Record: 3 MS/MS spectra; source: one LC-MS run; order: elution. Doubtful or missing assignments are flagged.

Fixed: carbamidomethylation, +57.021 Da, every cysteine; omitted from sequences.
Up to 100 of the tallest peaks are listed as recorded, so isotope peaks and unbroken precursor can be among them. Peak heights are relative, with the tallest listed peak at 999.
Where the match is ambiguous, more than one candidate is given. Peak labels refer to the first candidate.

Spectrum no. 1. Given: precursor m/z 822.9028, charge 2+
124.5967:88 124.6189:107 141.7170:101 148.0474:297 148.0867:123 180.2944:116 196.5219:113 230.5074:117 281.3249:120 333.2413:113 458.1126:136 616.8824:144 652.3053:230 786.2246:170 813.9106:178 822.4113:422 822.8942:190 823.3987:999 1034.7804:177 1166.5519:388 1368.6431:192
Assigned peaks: no ion series assigned
Assignment: none found

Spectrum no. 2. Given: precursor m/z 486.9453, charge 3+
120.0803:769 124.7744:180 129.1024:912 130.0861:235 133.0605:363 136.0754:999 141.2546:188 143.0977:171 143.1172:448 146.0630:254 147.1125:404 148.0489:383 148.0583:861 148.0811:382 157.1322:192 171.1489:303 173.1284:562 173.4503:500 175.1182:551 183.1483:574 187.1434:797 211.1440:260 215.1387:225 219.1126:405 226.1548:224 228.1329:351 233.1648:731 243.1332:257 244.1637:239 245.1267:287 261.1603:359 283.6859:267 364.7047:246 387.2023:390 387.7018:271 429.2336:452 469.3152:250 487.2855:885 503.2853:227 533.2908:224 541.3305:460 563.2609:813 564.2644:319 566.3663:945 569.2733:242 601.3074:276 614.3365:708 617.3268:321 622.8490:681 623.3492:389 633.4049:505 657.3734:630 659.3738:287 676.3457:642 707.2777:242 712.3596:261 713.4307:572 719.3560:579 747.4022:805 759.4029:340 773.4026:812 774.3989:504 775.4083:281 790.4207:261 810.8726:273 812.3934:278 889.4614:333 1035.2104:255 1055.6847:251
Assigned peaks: no ion series assigned
Assignment: none found

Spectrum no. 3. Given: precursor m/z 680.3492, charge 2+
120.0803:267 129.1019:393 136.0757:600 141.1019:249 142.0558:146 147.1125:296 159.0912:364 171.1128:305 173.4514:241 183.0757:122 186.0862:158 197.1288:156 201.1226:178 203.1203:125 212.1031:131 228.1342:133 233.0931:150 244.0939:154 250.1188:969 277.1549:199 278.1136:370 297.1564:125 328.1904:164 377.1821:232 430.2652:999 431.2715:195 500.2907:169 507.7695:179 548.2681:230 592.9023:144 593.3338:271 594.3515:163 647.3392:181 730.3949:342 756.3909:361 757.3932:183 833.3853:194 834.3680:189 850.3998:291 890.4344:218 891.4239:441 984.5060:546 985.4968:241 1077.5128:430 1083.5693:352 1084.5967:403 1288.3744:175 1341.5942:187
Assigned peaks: y1-18 (129.1019) | y1 (147.1125) | W immonium (159.0912) | b2 (171.1128) | y5 (548.2681) | y6 (647.3392) | y8 (890.4344)
Assignment: VALWNEVDGQTK 0.80

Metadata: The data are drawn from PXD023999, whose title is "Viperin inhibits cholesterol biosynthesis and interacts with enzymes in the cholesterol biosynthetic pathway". Sample species: Homo sapiens. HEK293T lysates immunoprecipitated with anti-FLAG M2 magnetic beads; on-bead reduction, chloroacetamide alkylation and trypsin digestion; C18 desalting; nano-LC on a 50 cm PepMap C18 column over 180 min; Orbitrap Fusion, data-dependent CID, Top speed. Sample conditions: strain: HEK293T; material: cells; genotype: 3x-FLAG empty vector; treatment: anti-FLAG pull-down; extract: anti-FLAG immunoprecipitation. The sample was digested using trypsin. Tandem mass spectra were obtained on Orbitrap Fusion by means of HCD fragmentation.